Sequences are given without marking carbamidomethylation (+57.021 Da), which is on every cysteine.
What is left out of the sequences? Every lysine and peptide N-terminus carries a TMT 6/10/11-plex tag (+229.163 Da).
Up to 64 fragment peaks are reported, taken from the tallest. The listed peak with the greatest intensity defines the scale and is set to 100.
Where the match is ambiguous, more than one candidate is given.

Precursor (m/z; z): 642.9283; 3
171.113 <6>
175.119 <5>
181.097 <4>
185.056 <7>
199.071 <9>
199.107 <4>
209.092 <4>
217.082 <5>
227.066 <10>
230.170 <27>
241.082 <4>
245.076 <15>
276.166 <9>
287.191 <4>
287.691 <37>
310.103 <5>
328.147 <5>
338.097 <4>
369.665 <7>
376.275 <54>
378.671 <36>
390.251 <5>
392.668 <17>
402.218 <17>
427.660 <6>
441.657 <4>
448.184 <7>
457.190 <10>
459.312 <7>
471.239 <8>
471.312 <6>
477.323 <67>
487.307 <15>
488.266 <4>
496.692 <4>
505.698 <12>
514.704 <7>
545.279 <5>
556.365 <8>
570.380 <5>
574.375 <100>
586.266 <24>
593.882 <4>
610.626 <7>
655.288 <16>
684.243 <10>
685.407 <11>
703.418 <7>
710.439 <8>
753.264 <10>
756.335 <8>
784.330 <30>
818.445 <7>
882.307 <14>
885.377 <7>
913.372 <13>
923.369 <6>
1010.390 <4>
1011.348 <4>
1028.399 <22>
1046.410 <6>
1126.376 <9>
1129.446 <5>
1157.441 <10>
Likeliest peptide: GDS(ph)DS(ph)EEDEPTK [very strong]
Mods: phosphorylation on S3 and phosphorylation on S5
Chemical formula: C66[13C]8H119N15[15N]2O38P2
Mass error: +2.3 ppm
Intensity explained: 58%
Backbone bonds with an ion: 8 of 11
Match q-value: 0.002
Protein match: Proline-rich protein PRCC (PRCC, Q92733)
Residues: 155-166
Observed mass: 1925.763 Da
Stretches of unproven order: S3-D4, S5-E7
Assigned peaks: int PT-CO 171.113 | int PT-H2O 181.097 | int PT 199.107 | int ED-CO 217.082 | int ED-H2O 227.066 | tag ion 230.170 | int ED 245.076 | b1 287.191 | y3++ 287.691 | int EPT 328.147 | y1 376.275 | b2 402.218 | y2-H2O 459.312 | b3-H3PO4 471.239 | y2 477.323 | y3-H2O 556.365 | y3 574.375 | b4-H3PO4 586.266 | b4 684.243 | y4-H2O 685.407 | y4 703.418 | b5-H3PO4 753.264 | y5 818.445 | b6-H3PO4 882.307 | b7-H3PO4 1011.348 | b8-H3PO4 1126.376

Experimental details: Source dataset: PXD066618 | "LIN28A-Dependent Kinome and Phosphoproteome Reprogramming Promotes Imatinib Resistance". The sample was obtained from Homo sapiens. Recorded for this sample: material: cells; medium: IMDM with GlutaMAX and 10% fetal bovine serum; extract: pSer/pThr phosphopeptides (Ti4+-IMAC). Proteolytic enzyme: trypsin. These are HCD spectra acquired on Q Exactive Plus.